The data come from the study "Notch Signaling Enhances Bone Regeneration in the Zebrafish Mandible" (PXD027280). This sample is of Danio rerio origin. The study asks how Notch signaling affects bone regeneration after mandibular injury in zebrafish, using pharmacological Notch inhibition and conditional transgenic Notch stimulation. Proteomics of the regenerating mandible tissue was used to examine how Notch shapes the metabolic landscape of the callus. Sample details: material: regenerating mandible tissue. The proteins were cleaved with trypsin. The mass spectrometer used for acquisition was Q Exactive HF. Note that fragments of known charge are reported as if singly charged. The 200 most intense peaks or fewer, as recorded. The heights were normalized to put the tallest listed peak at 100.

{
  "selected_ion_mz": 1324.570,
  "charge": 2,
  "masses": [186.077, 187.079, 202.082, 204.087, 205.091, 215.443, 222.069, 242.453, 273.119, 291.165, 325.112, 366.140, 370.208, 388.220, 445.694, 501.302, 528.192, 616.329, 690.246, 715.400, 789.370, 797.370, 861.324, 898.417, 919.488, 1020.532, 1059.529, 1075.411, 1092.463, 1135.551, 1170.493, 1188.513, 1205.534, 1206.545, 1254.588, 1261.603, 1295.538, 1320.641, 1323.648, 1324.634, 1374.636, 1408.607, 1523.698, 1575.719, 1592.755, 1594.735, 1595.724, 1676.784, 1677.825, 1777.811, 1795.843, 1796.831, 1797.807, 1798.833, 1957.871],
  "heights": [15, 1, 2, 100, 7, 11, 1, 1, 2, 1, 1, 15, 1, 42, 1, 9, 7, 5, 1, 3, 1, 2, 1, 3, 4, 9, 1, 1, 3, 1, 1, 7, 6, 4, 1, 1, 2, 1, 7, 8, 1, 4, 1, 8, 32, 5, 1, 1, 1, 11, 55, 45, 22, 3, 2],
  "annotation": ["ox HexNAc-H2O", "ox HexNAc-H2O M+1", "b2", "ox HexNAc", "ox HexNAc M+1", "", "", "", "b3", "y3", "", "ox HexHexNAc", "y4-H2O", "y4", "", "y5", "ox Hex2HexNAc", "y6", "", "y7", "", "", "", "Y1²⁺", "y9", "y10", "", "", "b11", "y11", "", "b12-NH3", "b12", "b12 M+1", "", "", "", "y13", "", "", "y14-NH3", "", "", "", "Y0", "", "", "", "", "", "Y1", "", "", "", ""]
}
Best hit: NSAAN[+1054.3700]DTGFVDIPSGK via the M+1 peak
How sure: fairly high, 90%
Modified residues: an N-glycan of composition HexNAc2Hex4 on N5
Theoretical neutral mass: 2646.1179 Da
Matched intensity: 70%
Cleavages seen: 10 of 15
Source protein: Cathepsin La isoform X1 (ctsla, A0A8M2BCJ2)
Protein positions: 255-270
Protein's organism: Danio rerio
Order taken from the database: N1-S2, A4-N5, G8-F9, S14-K16